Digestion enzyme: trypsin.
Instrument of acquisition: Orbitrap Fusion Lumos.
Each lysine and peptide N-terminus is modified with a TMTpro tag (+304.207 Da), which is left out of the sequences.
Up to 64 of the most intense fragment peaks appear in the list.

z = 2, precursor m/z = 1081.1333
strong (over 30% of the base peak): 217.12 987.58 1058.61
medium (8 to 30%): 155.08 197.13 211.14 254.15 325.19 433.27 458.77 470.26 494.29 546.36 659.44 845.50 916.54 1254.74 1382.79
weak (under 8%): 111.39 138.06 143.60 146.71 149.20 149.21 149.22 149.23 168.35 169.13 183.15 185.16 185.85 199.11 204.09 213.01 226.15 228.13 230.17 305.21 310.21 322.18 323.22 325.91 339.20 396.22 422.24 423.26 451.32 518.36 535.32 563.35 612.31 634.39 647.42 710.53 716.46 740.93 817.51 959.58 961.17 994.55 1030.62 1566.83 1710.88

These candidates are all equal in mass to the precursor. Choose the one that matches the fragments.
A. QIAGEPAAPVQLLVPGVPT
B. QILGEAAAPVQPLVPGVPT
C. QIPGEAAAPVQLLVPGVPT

B (QILGEAAAPVQPLVPGVPT). b and y ion matches: 4 for A, 12 for B and 4 for C.

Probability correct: 99%
Assigned peaks:
- 155.08: int. PG
- 169.13: int. PV-CO
- 183.15: int. PL-CO
- 197.13: int. PV
- 199.11: y2-H2O
- 211.14: int. PL
- 217.12: y2
- 228.13: int. VQ
- 254.15: int. VPG
- 305.21: tag ion
- 310.21: int. PLV
- 325.19: int. PVQ
- 339.20: int. QPL
- 396.22: int. APVQ
- 422.24: int. PVQP
- 433.27: b1
- 470.26: y5
- 518.36: a2
- 535.32: int. PVQPL
- 546.36: b2
- 563.35: int. PLVPGV
- 634.39: int. PVQPLV
- 659.44: b3
- 716.46: b4
- 817.51: a5
- 845.50: b5
- 916.54: b6
- 959.58: a7
- 987.58: b7
- 1030.62: a8
- 1058.61: b8
- 1254.74: b10
- 1382.79: b11